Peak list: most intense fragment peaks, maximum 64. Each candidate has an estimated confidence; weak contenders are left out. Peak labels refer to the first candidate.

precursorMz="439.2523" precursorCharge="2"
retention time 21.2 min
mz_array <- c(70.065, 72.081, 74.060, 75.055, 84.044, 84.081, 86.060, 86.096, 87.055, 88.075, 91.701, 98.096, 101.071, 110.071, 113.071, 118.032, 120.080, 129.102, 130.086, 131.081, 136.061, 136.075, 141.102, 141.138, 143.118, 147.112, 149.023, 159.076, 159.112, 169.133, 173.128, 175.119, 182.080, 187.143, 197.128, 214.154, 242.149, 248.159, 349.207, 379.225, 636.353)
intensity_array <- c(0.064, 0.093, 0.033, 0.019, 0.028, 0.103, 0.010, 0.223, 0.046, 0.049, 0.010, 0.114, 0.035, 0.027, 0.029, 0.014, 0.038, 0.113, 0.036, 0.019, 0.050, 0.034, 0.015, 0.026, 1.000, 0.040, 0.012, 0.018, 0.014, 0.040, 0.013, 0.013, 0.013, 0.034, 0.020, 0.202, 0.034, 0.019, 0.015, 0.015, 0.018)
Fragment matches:
147.112 → y1
248.159 → y2
349.207 → y3
636.353 → y6
242.149 → b2
129.102 → y1-H2O
130.086 → y1-NH3
143.118 → a1
214.154 → a2
131.081 → internal AS-CO
159.076 → internal AS
74.060 → immonium T
84.081 → immonium K-NH3
86.096 → immonium L/I
Candidate sequences: {"(+57.02)-LASSLTTK": "55%"}
Observed mass: 876.490 Da

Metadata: Sample details: genotype: wild type. The proteins were cleaved with trypsin. Ions fragmented via HCD.